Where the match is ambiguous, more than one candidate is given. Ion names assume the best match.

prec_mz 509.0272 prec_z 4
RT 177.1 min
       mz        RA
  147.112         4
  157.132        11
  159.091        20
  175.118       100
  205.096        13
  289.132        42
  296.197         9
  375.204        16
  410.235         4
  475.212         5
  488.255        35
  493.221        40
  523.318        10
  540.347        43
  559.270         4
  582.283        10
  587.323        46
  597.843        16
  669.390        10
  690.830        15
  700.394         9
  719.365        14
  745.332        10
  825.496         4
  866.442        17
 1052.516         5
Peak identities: y1+ (147.112) | y3+ (375.204) | y6+ (719.365) | y7+ (866.442) | y8+ (1052.516) | y11++ (690.830) | b5+ (540.347) | y9-NH3++ (582.283) | b3-NH3+ (296.197) | b4-NH3+ (410.235) | b5-NH3+ (523.318) | imm. W (159.091)
Peptide matches:
1) KLANLLAEQWFESKPMK: probable
Modified residues: none
Error: -0.9 ppm
Bond coverage: 7 of 16
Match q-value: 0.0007
Order not fixed by the main ion series: K1-L5, A7-Q9, E12-K14, P15-M16

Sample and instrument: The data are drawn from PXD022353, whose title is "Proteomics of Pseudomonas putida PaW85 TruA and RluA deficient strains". Taxonomy: Pseudomonas putida KT2440. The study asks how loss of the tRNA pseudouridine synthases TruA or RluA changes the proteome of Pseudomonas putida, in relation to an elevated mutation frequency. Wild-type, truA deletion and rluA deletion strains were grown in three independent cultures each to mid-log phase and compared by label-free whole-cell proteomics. Experimental condition: strain: PaW85 (KT2440 isogenic); material: whole cells; genotype: wild type; medium: M9 glucose + casamino acids; time: mid-log phase. Digestion: trypsin. The measurements were made on LTQ Orbitrap XL.